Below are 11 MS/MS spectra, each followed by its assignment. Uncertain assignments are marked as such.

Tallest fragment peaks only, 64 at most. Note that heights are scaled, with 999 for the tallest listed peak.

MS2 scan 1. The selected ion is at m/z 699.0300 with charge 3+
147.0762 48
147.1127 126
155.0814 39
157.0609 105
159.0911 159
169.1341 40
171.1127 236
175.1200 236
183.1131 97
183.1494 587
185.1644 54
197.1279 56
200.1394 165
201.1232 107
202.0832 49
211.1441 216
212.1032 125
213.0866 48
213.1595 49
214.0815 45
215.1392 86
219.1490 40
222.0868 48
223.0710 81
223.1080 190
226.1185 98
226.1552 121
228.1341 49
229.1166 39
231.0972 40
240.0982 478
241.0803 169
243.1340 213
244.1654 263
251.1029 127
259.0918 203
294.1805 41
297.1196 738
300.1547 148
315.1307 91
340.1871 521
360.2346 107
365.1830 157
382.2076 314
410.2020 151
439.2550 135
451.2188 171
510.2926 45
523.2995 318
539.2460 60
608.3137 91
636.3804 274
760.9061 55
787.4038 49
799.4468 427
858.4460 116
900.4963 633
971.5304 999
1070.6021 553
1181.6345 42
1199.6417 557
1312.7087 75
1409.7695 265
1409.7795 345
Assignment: EQGLEEPIEVATYLYK[+57.0215]R - fairly confident
Chemical formula: C94H147N23O31
Fragment ions: y7+ (971.5304), b3-H2O+ (297.1196), y6+ (900.4963), PI-CO internal (183.1494), y9+ (1199.6417), y8+ (1070.6021), EPI internal (340.1871), b2-H2O+ (240.0982), y5+ (799.4468), y11+ (1409.7795), y3+ (523.2995), y4+ (636.3804), GL internal (171.1127), y1+ (175.1200), PI internal (211.1441), LE internal (243.1340), EE internal (259.0918), b2-NH3+ (241.0803), b4-H2O+ (410.2020), GLE internal (300.1547), PIEV internal (439.2550), y2+ (360.2346), EV-CO internal (201.1232), b3+ (315.1307), LE-CO internal (215.1392), b5-H2O+ (539.2460), y12-H2O++ (760.9061), PIEVA internal (510.2926), y9-H2O+ (1181.6345), EE-CO internal (231.0972), EV internal (229.1166)

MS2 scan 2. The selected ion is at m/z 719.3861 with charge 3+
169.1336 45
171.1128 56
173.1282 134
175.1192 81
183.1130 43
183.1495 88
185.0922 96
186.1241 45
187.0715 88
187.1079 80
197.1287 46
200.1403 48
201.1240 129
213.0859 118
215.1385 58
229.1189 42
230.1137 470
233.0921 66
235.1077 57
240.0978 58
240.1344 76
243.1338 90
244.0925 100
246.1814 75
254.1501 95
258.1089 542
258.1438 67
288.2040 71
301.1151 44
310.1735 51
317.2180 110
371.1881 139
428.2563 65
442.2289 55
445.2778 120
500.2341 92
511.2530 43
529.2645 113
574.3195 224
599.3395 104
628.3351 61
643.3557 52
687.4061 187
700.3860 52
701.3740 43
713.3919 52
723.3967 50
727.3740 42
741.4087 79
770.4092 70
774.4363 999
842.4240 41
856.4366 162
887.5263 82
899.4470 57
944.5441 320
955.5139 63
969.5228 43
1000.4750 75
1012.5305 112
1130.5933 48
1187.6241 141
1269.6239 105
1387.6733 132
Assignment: [+57.0215]-AELEKLDLGGEGISLEQAVK - leaning
Fragment ions: y7+ (774.4363), b2+ (258.1089), a2+ (230.1137), y9+ (944.5441), y5+ (574.3195), y6+ (687.4061), b7+ (856.4366), y12+ (1187.6241), b3+ (371.1881), IS-CO internal (173.1282), IS internal (201.1240), y4+ (445.2778), y3+ (317.2180), b12+ (1269.6239), GGE internal (244.0925), b4+ (500.2341), EL internal (243.1338), GE internal (187.0715), y8+ (887.5263), b6+ (741.4087), EK-H2O internal (240.1344), y2+ (246.1814), EK internal (258.1438), y4-NH3+ (428.2563), b5+ (628.3351), EL-CO internal (215.1385), b2-H2O+ (240.0978), LG internal (171.1128), LEQA internal (442.2289), precursor-H2O+++ (713.3919), b6-H2O+ (723.3967), y11+ (1130.5933), GGEG internal (301.1151), b8+ (969.5228), IS-H2O internal (183.1130), LD internal (229.1189)

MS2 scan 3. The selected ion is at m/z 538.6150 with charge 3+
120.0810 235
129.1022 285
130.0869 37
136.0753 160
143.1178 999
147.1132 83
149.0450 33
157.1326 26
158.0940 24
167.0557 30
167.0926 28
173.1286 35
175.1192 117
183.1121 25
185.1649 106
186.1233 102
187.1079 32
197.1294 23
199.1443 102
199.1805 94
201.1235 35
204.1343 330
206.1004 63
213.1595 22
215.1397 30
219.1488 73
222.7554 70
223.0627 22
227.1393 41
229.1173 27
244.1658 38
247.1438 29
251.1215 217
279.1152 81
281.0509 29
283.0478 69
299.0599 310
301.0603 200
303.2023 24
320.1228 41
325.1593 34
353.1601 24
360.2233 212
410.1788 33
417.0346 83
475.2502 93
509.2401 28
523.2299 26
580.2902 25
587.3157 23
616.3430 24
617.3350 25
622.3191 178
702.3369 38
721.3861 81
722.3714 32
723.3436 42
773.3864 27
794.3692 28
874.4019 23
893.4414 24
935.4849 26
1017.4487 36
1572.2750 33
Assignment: [+57.0215]-ITGGHGVDVVFDGVGK - doubtful or ITGGH[+57.0215]GVDVVFDGVGK - doubtful
Fragment ions, assuming the first: a1+ (143.1178), y2+ (204.1343), y1-H2O+ (129.1022), immonium F (120.0810), y4+ (360.2233), y6+ (622.3191), y2-H2O+ (186.1233), VV internal (199.1443), y5+ (475.2502), y1+ (147.1132), y7+ (721.3861), VF-CO internal (219.1488), FDG internal (320.1228), a2+ (244.1658), y1-NH3+ (130.0869), y2-NH3+ (187.1079), y15++ (722.3714), VF internal (247.1438), b8+ (794.3692), y9+ (935.4849), b6+ (580.2902), y3+ (303.2023), b9+ (893.4414)

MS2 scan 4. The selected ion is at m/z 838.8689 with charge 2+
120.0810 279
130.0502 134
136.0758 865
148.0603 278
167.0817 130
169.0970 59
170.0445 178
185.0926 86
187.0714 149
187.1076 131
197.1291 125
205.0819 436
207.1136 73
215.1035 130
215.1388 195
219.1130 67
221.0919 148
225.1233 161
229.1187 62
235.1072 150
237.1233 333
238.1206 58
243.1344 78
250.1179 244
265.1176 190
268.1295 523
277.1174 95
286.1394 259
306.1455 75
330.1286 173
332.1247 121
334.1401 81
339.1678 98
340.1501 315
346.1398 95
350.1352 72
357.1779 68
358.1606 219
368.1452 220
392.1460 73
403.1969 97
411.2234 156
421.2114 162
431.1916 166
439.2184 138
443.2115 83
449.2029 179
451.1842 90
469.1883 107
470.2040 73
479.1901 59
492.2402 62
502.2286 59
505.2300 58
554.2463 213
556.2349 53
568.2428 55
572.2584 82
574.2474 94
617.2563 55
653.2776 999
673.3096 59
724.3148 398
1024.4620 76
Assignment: ELDVDFSFAPSTYGQ[+0.9840] - confident
Chemical formula: C76H105N15O28
Fragment ions: y6+ (653.2776), immonium Y (136.0758), PST-H2O internal (268.1295), y2+ (205.0819), y7+ (724.3148), TY-CO internal (237.1233), b3-H2O+ (340.1501), immonium F (120.0810), y1+ (148.0603), PST internal (286.1394), y3+ (368.1452), b3+ (358.1606), b5-H2O+ (554.2463), a2+ (215.1388), TY internal (265.1176), VDFS internal (449.2029), DVD internal (330.1286), b2-H2O+ (225.1233), FS internal (235.1072), y2-H2O+ (187.0714), YG internal (221.0919), b4-H2O+ (439.2184), y1-H2O+ (130.0502), DV-CO internal (187.1076), DV internal (215.1035), PS-H2O internal (167.0817), y4+ (469.1883), SFAP internal (403.1969), y4-H2O+ (451.1842), PS internal (185.0926), LDVD internal (443.2115), b5+ (572.2584), b2+ (243.1344), b9+ (1024.4620), SFA internal (306.1455), FS-CO internal (207.1136), y3-H2O+ (350.1352), APST internal (357.1779), FA internal (219.1130), LD internal (229.1187), AP internal (169.0970)

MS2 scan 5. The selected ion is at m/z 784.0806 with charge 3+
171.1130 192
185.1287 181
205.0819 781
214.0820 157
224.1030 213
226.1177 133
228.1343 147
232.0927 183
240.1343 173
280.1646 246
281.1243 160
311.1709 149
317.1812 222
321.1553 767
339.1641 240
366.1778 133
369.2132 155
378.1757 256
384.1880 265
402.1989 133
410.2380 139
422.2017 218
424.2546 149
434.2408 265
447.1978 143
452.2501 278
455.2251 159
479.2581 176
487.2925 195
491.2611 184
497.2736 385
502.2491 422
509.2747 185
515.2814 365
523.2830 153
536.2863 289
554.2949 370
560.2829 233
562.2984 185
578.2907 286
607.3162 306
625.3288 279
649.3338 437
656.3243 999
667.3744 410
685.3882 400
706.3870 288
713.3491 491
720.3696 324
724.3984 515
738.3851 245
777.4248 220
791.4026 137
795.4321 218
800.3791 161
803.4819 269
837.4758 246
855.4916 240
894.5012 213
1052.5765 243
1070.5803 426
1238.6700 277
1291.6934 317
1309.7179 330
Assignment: SSGLGLGLGLGTGPAAVAASGPGPSLAD - fairly confident
Chemical formula: C101H168N28O36
Fragment ions: y7+ (656.3243), y2+ (205.0819), b9-H2O+ (724.3984), y8+ (713.3491), b13+ (1070.5803), y5+ (502.2491), b8-H2O+ (667.3744), b8+ (685.3882), b6-H2O+ (497.2736), b7-H2O+ (554.2949), b6+ (515.2814), b16+ (1309.7179), b16-H2O+ (1291.6934), PGPSL internal (452.2501), b15+ (1238.6700), b5-H2O+ (384.1880), b10-H2O+ (837.4758), b13-H2O+ (1052.5765), b10+ (855.4916), PGPS internal (339.1641), b11-H2O+ (894.5012), GL internal (171.1130), b3+ (232.0927), LA internal (185.1287), PAA internal (240.1343), y9+ (800.3791), b3-H2O+ (214.0820), PSLA internal (369.2132), GLG internal (228.1343), PAAVA internal (410.2380), GPA internal (226.1177), b5+ (402.1989)

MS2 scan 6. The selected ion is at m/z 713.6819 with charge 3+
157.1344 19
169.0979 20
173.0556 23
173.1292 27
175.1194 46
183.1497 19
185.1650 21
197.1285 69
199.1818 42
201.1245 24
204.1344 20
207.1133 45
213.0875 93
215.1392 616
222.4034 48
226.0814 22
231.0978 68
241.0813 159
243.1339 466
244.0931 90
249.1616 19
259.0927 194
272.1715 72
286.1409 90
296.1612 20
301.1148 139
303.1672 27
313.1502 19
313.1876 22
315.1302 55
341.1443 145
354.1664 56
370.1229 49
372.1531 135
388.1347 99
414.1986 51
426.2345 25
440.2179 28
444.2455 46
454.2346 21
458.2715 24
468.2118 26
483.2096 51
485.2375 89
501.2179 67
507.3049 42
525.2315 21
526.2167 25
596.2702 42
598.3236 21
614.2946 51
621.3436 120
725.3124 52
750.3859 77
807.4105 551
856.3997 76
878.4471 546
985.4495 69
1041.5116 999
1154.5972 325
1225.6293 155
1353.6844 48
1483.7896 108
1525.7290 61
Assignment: none found

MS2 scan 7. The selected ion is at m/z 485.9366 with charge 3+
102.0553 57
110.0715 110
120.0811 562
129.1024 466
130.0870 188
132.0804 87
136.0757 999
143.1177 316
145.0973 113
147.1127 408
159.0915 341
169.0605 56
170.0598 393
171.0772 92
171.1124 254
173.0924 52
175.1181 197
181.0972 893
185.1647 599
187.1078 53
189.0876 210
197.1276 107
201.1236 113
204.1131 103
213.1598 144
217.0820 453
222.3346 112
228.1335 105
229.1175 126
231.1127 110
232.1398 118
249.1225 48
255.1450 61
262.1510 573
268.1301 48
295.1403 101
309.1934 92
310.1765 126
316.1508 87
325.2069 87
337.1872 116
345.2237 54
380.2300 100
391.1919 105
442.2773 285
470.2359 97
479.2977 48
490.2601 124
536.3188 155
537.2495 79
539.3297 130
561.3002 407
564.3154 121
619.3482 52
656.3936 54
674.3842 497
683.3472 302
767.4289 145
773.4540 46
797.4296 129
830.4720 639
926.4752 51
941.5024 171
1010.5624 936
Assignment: [+57.0215]-LGGIPMGVIAVESR - tentative or LGGIPM[+57.0215]GVIAVESR - doubtful
Fragment ions, assuming the first: y8+ (830.4720), y2+ (262.1510), y6+ (674.3842), y5+ (561.3002), a1+ (143.1177), b7+ (683.3472), b1+ (171.1124), y1+ (175.1181), y4+ (490.2601), b2+ (228.1335), y3+ (391.1919), b4-H2O+ (380.2300), VES internal (316.1508), immonium E (102.0553), y7+ (773.4540)

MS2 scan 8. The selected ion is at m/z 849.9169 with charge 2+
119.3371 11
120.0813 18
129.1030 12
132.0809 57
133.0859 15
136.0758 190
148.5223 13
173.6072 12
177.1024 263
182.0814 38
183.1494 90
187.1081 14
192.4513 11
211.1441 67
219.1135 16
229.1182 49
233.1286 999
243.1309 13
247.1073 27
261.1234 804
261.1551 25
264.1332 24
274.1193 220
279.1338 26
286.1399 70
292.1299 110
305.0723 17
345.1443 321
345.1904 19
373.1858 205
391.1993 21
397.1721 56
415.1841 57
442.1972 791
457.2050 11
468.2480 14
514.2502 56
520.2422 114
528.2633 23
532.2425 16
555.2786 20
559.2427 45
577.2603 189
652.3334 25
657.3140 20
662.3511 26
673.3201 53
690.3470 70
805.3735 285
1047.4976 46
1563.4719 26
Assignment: [+57.0215]-FSVEGLDLEPLPYY - leaning
Fragment ions: PY-CO internal (233.1286), PY internal (261.1234), y3+ (442.1972), y2+ (345.1443), b7+ (805.3735), a1+ (177.1024), b2-H2O+ (274.1193), b3-H2O+ (373.1858), immonium Y (136.0758), b5+ (577.2603), b4+ (520.2422), b2+ (292.1299), PL-CO internal (183.1494), VEG internal (286.1399), b6+ (690.3470), PL internal (211.1441), EGLD internal (415.1841), VE internal (229.1182), b9+ (1047.4976), y1+ (182.0814), a6+ (662.3511), y5+ (652.3334), a2+ (264.1332), b3+ (391.1993), y4+ (555.2786), immonium F (120.0813), SV internal (187.1081)

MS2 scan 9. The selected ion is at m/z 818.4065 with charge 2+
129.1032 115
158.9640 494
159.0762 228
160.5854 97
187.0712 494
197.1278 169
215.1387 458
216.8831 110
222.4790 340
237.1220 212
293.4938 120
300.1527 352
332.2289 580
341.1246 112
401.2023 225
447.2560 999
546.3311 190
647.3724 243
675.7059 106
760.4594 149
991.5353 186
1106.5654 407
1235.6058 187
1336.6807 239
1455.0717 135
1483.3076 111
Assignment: GEITEDGSSLTVN[+0.9840]GKK - confident
Chemical formula: C67H114N18O29
Fragment ions: y4+ (447.2560), y3+ (332.2289), b2+ (187.0712), IT internal (215.1387), y11+ (1106.5654), b3+ (300.1527), y6+ (647.3724), y13+ (1336.6807), a2+ (159.0762), b4+ (401.2023), y5+ (546.3311), y12+ (1235.6058), y10+ (991.5353), IT-H2O internal (197.1278), y7+ (760.4594), y1-H2O+ (129.1032)

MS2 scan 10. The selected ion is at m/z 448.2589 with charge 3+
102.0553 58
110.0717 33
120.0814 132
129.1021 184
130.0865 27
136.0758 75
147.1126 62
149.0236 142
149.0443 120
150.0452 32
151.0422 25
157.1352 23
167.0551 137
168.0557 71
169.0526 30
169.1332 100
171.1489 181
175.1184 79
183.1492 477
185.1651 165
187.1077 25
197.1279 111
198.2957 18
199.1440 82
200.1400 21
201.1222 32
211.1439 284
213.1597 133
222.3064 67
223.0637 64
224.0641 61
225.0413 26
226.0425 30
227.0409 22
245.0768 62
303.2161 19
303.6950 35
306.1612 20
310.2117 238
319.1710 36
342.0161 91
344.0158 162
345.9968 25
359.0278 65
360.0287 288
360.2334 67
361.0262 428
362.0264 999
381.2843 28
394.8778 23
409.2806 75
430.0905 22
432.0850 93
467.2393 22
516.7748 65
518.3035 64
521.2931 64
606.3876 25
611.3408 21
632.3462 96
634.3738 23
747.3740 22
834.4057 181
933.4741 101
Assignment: VPIVVSDNASGRK isolated at M+1 - fairly confident
Chemical formula: C57H100N18O19
Fragment ions: b3+ (310.2117), y1-H2O+ (129.1021), y8+ (834.4057), b2+ (197.1279), y9+ (933.4741), a2+ (169.1332), y6+ (632.3462), b4+ (409.2806), y3+ (360.2334), y10++ (516.7748), y5+ (518.3035), y1+ (147.1126), a4+ (381.2843), y1-NH3+ (130.0865), y9++ (467.2393), y7+ (747.3740), y2+ (303.2161)

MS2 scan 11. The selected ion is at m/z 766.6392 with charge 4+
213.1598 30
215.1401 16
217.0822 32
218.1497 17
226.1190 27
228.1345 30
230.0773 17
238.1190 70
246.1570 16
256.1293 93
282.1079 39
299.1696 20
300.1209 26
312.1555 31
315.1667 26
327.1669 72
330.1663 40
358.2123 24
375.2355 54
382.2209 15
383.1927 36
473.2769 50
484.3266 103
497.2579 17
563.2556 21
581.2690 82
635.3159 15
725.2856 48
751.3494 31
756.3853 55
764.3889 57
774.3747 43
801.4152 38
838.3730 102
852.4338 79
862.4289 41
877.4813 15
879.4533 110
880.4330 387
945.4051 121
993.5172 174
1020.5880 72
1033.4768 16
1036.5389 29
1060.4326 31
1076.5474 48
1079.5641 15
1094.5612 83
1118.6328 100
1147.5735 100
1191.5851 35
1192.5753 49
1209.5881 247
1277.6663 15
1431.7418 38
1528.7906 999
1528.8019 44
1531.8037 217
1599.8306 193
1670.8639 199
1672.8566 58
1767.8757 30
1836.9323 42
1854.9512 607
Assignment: N[+0.9840]GGITHWILTDPSAAPGARPVLSSC[+57.0215]ESIR - fairly confident
Chemical formula: C132H211N39O43S
Fragment ions: y14+ (1528.7906), y18+ (1854.9512), b8+ (880.4330), b11+ (1209.5881), y16+ (1670.8639), y15+ (1599.8306), b9+ (993.5172), y17++ (879.4533), y7+ (838.3730), y10+ (1147.5735), PSA internal (256.1293), b10+ (1094.5612), b6+ (581.2690), a8+ (852.4338), PSAA internal (327.1669), PSA-H2O internal (238.1190), y14-NH3++ (756.3853), y3+ (375.2355), b11-NH3+ (1192.5753), b10-H2O+ (1076.5474), y18-H2O+ (1836.9323), b8-H2O+ (862.4289), LTD internal (330.1663), DPS-H2O internal (282.1079), y13+ (1431.7418), b11-H2O+ (1191.5851), TD internal (217.0822), LTD-H2O internal (312.1555), VL internal (213.1598), GGI internal (228.1345), APG internal (226.1190), DPS internal (300.1209), y3-NH3+ (358.2123), b6-H2O+ (563.2556), b9++ (497.2579), b3+ (230.0773), IT internal (215.1401), PGAR internal (382.2209)

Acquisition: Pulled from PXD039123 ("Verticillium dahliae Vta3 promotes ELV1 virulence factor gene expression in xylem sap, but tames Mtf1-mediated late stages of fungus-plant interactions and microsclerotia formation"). Material from Verticillium dahliae JR2 was analysed. The study examines how the transcription factor Vta3 of the tomato wilt fungus Verticillium dahliae controls virulence genes and the regulator Mtf1. For proteomics, GFP-Trap pull-downs from the wild type, a free-GFP strain and a Vta3-GFP strain tested whether Mtf1 co-purifies with Vta3. Digestion enzyme: trypsin. Acquisition was done on Q Exactive HF. The software merged each recognised isotope cluster into one peak at charge 1.